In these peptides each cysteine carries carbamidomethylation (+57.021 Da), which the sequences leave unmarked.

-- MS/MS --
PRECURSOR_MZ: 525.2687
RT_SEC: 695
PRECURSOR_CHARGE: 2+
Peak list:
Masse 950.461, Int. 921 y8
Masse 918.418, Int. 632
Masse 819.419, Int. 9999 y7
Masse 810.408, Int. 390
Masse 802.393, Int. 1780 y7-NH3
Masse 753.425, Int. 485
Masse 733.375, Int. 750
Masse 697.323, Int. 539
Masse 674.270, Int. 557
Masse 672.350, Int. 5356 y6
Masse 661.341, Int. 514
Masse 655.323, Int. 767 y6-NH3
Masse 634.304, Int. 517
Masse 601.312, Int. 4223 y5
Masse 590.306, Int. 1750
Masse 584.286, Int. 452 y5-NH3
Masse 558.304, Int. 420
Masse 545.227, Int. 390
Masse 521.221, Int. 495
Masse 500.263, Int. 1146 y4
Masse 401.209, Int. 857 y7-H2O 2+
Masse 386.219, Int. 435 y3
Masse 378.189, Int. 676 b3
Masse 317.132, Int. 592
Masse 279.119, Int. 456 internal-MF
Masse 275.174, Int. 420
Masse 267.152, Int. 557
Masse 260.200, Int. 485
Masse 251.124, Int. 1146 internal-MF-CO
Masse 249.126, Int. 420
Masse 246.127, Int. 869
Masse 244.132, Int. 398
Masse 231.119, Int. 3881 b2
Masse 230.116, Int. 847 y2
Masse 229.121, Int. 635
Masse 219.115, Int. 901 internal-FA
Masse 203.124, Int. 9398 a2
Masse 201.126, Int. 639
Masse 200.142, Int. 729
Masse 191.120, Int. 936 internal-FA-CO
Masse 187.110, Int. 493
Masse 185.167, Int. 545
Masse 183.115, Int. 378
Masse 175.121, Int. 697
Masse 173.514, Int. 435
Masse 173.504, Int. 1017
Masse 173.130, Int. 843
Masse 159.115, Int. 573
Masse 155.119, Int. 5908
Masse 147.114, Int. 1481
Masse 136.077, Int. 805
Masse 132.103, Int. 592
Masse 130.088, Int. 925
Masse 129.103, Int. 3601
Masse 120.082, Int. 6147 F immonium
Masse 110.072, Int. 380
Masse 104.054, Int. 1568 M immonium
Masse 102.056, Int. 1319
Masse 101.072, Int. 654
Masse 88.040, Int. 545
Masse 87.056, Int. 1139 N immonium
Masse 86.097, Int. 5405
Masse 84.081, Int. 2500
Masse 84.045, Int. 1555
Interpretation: VMFATNRPN (99%)
PTMs: none
Share of listed intensity explained: 55%
Bonds covered: 7 of 8
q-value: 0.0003
Source protein: 26S proteasome regulatory subunit 7 homolog (RPT1, P33299)
Organism: Saccharomyces cerevisiae
Neutral mass: 1048.523 Da
Cleavage: one end was not made by the enzyme
Residues whose order the peaks leave open: P8-N9

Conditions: The origin of the sample is Saccharomyces cerevisiae. Sample conditions: method: nano C18 LC, Orbitrap Fusion DDA, label-free. Protease for the digest: trypsin. How were the ions fragmented? By HCD.